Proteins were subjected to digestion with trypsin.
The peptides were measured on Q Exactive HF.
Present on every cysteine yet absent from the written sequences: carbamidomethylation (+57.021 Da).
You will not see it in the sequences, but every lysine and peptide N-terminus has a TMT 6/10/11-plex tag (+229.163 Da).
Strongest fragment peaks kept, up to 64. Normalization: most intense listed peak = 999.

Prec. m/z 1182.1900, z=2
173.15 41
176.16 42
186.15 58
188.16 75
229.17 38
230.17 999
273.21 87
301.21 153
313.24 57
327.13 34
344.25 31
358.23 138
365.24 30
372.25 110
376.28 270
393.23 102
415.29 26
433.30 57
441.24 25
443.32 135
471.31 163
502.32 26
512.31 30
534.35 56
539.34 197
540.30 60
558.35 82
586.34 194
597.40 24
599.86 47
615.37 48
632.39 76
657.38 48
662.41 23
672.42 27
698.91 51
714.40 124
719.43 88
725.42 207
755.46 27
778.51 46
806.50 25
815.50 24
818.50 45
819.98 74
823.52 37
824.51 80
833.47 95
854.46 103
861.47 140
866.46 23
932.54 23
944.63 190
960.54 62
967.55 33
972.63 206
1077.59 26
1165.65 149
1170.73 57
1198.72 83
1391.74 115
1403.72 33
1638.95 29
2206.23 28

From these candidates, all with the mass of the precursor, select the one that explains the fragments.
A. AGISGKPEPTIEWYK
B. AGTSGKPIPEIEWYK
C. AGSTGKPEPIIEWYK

The peptide is AGISGKPEPTIEWYK (A). Matched b and y ion counts: 19 for A, 12 for B and 11 for C.

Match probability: 99%
Assigned peaks: y1 = 376.28; y2 = 539.34; y3 = 725.42; y4 = 854.46; y5 = 967.55; y7 = 1165.65; y9 = 1391.74; b1 = 301.21; b2 = 358.23; b3 = 471.31; b4 = 558.35; b5 = 615.37; b6 = 972.63; b8 = 1198.72; b8²⁺ = 599.86; b10²⁺ = 698.91; b11²⁺ = 755.46; b12 = 1638.95; b12²⁺ = 819.98; a1 = 273.21; a3 = 443.32; a6 = 944.63; a8 = 1170.73; int. GK = 415.29; int. EPTI = 441.24; int. SGK = 502.32; tag ion = 230.17